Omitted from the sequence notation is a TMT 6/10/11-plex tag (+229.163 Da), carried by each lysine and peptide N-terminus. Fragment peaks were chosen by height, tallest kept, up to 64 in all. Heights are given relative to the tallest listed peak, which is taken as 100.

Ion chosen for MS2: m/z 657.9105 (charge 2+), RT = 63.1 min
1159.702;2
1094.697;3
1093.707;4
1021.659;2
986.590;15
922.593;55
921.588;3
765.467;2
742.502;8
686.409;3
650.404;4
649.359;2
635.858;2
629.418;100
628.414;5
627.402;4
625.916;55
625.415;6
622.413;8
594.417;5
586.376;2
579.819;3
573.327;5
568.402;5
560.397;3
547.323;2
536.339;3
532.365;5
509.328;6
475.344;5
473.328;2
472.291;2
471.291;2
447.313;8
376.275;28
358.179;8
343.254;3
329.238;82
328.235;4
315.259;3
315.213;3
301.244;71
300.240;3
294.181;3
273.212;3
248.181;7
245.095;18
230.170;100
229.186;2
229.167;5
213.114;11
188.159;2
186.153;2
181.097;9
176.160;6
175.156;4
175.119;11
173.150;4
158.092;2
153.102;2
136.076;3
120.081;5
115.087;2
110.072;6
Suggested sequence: VPM(+15.99)IPGVK
Conf.: 99%
PTMs: oxidation on M3
Theoretical neutral mass: 1313.8147 Da
Matched intensity: 76%
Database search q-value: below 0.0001
Organism: Equus caballus
Observed mass: 1313.806 Da
Order not fixed by the main ion series: P2-M3
Peak labels: 376.28 is y1, 475.34 is y2, 532.37 is y3, 629.42 is y4, 315.21 is y4++, 742.50 is y5, 986.59 is y7, 329.24 is b1, 573.33 is b3, 686.41 is b4, 922.59 is y7-CH4SO, 509.33 is b3-CH4SO, 622.41 is b4-CH4SO, 301.24 is a1, 625.92 is parent-CH4SO++, 245.10 is int PM(+15.99), 358.18 is int PM(+15.99)I, 230.17 is tag ion

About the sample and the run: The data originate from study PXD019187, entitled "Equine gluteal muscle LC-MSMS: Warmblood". Organism of origin: Equus caballus. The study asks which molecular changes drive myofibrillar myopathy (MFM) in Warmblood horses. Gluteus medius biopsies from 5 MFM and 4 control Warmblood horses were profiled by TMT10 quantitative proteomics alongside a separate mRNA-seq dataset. The sample: strain: Warmblood; material: gluteus medius muscle; mixed groups: myofibrillar myopathy and control horses in one TMT10 set; extract: RIPA buffer protein extract, tryptic peptides. Enzymatic digestion was performed using trypsin. MS instrument: Q Exactive HF.